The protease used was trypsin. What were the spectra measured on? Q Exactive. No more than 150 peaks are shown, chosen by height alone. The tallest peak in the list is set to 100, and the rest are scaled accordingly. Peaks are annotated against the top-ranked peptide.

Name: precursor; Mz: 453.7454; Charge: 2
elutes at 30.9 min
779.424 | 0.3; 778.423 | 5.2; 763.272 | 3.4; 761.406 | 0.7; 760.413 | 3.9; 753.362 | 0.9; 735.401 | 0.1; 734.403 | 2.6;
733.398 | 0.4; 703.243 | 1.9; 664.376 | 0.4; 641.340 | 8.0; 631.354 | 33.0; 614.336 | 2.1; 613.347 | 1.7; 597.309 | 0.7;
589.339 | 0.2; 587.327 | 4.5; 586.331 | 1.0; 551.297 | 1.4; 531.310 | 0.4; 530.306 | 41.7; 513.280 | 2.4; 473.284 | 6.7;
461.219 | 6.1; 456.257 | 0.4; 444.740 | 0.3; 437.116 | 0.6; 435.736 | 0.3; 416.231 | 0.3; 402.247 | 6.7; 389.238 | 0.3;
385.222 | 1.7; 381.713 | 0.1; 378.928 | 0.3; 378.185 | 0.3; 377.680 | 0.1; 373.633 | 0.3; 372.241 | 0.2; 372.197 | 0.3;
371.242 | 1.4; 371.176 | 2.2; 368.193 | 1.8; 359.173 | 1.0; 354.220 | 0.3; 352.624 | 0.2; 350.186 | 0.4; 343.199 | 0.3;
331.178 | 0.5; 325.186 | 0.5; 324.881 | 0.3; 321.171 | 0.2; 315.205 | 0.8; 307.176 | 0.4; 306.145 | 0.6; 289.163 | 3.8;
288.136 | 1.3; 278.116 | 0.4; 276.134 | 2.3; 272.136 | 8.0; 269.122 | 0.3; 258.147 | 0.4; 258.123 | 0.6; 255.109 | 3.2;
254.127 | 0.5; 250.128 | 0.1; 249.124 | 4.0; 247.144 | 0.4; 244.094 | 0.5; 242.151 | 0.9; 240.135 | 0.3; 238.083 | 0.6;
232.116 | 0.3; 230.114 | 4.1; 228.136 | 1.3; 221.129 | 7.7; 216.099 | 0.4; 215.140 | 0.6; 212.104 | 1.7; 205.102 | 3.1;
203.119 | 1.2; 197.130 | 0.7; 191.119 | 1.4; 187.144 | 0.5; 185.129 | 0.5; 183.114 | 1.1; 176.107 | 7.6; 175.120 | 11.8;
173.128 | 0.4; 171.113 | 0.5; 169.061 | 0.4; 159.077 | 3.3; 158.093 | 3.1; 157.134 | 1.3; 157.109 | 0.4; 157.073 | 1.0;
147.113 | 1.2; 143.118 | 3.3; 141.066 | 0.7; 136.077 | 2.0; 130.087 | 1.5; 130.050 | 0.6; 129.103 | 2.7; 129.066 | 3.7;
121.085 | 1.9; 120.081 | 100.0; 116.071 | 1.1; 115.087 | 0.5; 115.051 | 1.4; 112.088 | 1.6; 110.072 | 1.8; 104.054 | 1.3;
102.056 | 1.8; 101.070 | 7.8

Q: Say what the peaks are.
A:
  101.070 a2
  112.088 imm R-NH3
  120.081 imm F
  121.085 imm F isotope
  129.066 b2
  141.066 internal TG-H2O
  157.109 y1-H2O
  157.134 internal AI-CO
  158.093 y1-NH3
  159.077 internal TG
  175.120 y1
  185.129 internal AI
  212.104 internal TGA-H2O
  221.129 internal FT-CO
  228.136 internal IN
  230.114 internal TGA
  242.151 internal GAI
  249.124 internal FT
  250.128 internal FT isotope
  258.123 b3-H2O
  272.136 y2-NH3
  276.134 b3
  288.136 internal FTG-H2O
  289.163 y2
  306.145 internal FTG
  307.176 y6-H2O^2
  343.199 internal TGAI
  359.173 b4-H2O
  385.222 y3-NH3
  402.247 y3
  416.231 y8-H2O^2
  444.740 precursor-H2O^2
  456.257 y4-NH3
  473.284 y4
  513.280 y5-NH3
  530.306 y5
  531.310 y5 isotope
  613.347 y6-H2O
  631.354 y6
  760.413 y7-H2O
  778.423 y7
  779.424 y7 isotope

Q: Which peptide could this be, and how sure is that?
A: GAFTGAINR
Match probability: 99%